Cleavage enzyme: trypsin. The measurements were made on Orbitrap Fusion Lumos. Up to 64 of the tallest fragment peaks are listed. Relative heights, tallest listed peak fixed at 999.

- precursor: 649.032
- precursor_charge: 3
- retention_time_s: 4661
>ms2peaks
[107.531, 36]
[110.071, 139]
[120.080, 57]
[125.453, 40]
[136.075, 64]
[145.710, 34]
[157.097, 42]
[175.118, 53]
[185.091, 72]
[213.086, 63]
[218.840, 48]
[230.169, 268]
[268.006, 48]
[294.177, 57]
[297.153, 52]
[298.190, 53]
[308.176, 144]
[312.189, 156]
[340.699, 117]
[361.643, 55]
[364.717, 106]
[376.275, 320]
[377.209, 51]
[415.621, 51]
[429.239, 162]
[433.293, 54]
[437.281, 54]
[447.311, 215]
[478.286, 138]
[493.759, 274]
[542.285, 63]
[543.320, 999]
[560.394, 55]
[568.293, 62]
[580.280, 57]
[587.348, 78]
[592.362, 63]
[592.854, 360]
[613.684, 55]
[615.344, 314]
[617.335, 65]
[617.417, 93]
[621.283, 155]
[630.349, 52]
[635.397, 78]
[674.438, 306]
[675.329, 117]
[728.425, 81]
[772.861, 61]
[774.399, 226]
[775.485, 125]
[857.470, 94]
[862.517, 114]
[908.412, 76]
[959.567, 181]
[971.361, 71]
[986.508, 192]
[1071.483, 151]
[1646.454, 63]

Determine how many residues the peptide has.
It contains 14 residues.

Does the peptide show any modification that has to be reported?
Yes, it carries a TMT 6/10/11-plex tag on the N-terminus and a TMT 6/10/11-plex tag on K14.

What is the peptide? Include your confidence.
[+229.1629]-TFHIEEPSTGGLAK[+229.1629]
Posterior probability: 0.99
Could also be: none close

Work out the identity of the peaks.
376.275: y1+, 447.311: y2+, 560.394: y3+, 617.417: y4+, 674.438: y5+, 775.485: y6+, 862.517: y7+, 959.567: y8+, 478.286: b2+, 615.344: b3+, 308.176: b3++, 728.425: b4+, 364.717: b4++, 857.470: b5+, 429.239: b5++, 986.508: b6+, 493.759: b6++, 542.285: b7++, 587.348: a3+, 157.097: int PS-CO, 185.091: int PS, 110.071: immonium H, 120.080: immonium F, 230.169: cleaved tag

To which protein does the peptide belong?
Phosphatidylinositol glycan anchor biosynthesis class T (PIGT, A0ABI8A5R6), residues 550 to 563.